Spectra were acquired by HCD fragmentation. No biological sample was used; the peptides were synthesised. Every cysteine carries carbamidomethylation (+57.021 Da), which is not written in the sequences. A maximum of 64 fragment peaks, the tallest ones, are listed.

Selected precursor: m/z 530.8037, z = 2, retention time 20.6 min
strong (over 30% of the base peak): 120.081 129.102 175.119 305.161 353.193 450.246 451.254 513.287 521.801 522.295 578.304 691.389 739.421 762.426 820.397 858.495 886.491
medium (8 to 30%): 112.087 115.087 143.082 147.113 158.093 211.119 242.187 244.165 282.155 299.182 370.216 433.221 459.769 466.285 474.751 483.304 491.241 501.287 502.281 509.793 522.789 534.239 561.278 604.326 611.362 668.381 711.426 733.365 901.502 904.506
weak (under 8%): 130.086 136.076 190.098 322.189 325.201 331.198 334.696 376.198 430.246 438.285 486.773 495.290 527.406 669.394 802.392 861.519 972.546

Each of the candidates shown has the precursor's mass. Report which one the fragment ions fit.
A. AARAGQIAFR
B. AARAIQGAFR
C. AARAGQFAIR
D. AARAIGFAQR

Best fit: B

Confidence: very strong, 99%
Peaks accounted for: 112.087 imm R-NH3, 115.087 a2, 120.081 imm F, 143.082 b2, 158.093 y1-NH3, 175.119 y1, 282.155 b3-NH3, 299.182 b3, 305.161 y2-NH3, 322.189 y2, 334.696 b7^2, 353.193 b4-NH3, 370.216 b4, 376.198 y3-NH3, 433.221 y4-NH3, 450.246 y4, 451.254 y8-NH3^2, 459.769 y8^2, 483.304 b5, 486.773 y9-NH3^2, 495.290 y9^2, 521.801 precursor-H2O^2, 522.295 precursor-NH3^2, 561.278 y5-NH3, 578.304 y5, 611.362 b6, 668.381 b7, 691.389 y6, 711.426 a8, 739.421 b8, 762.426 y7, 858.495 a9, 886.491 b9, 901.502 y8-NH3, 972.546 y9-NH3